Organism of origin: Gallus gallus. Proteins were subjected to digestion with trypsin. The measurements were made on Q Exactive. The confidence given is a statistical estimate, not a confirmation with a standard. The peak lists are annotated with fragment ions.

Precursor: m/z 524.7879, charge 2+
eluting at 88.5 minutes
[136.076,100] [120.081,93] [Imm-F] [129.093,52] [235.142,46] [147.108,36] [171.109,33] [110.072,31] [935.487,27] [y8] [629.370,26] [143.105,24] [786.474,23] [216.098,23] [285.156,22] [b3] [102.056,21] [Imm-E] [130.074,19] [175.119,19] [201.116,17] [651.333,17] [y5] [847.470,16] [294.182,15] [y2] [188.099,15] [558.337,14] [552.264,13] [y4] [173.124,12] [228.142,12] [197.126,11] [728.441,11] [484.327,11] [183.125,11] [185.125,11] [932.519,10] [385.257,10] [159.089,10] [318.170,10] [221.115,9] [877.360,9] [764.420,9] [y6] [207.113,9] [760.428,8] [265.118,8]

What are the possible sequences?
LGNLVEEFK, probability 99%

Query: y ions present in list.
y2, y4, y5, y6 and y8.

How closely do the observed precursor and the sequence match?
The deviation from the calculated m/z of 524.7873 is +1.1 ppm.